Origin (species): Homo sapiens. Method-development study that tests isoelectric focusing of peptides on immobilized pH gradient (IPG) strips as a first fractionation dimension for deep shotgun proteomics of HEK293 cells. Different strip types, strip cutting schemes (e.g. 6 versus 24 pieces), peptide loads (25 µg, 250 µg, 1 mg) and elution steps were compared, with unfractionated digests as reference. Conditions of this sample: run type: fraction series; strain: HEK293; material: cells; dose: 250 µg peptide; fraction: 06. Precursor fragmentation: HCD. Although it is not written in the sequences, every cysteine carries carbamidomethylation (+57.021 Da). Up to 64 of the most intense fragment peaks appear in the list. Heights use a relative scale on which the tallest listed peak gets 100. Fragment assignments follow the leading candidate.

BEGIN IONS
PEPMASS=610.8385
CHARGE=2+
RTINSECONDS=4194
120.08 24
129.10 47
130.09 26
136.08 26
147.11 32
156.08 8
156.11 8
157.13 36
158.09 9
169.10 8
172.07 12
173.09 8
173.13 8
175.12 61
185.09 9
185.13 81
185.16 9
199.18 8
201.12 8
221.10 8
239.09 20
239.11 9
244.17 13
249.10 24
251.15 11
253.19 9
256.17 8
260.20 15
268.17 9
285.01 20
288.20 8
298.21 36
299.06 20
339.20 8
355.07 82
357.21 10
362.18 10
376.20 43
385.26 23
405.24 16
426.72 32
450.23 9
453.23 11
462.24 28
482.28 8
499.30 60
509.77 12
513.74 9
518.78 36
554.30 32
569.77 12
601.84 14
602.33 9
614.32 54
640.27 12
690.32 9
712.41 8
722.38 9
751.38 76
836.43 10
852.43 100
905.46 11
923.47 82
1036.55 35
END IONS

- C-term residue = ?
  R, arginine.

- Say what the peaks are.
  175.12 y1 +R | 288.20 y2 +L | 385.26 y3 +P | 499.30 y4 +N | 614.32 y5 +D | 751.38 y6 +H | 376.20 y6 2+ | 852.43 y7 +T | 426.72 y7 2+ | 923.47 y8 +A | 462.24 y8 2+ | 1036.55 y9 +L | 518.78 y9 2+ | 554.30 y10 2+ +A | 185.13 b2 +LA | 298.21 b3 +L | 722.38 b7 | 836.43 b8 +N | 158.09 y1-NH3 | 482.28 y4-NH3 | 905.46 y8-H2O | 453.23 y8-H2O 2+ | 509.77 y9-H2O 2+ | 157.13 a2 | 601.84 p-H2O 2+ | 602.33 p-NH3 2+ | 173.09 int. AT | 221.10 int. TH-H2O | 239.11 int. TH | 256.17 int. ALA | 357.21 int. ALAT

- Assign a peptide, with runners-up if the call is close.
  LALATHDNPLR (confidence 99%)

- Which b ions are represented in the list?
  b2, b3, b7 and b8.

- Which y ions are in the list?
  y1, y2, y3, y4, y5, y6, y7, y8, y9 and y10.

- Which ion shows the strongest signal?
  The m/z 852.43 peak is y7, meaning the last 7 residues (THDNPLR), charge 1+.